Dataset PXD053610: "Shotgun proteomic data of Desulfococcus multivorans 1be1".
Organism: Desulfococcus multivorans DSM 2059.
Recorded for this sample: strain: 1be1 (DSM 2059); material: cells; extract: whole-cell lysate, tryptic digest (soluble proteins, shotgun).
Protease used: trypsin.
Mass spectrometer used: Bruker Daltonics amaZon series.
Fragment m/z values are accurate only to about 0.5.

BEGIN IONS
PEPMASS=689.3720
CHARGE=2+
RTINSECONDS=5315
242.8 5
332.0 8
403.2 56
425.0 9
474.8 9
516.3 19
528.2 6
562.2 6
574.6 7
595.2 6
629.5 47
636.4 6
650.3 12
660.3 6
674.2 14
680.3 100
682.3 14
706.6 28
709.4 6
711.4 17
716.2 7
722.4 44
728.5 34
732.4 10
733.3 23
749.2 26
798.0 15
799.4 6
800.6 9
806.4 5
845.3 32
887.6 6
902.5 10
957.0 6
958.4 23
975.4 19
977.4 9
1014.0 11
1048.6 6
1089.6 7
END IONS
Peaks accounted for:
403.2: y4
516.3: y5
629.5: y6
728.5: y7
799.4: y8
650.3: b6
749.2: b7
975.4: b9
1089.6: b10
711.4: y7-NH3
562.2: b5-NH3
845.3: b8-NH3
958.4: b9-NH3
680.3: precursor-H2O(2+)
What it could be:
  FDDNSAVLINAAK [0.99]
PTMs: none
Elemental formula: C60H96N16O21
Error: +26.0 ppm
Intensity explained: 59%
Bonds covered: 6 of 12
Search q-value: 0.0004
Protein: Large ribosomal subunit protein uL14 (rplN, S7T9L0)
Residues: 79-91
Taxon: Desulfococcus multivorans
Precursor neutral mass: 1376.729 Da
Stretches of unproven order: F1-S5, A11-K13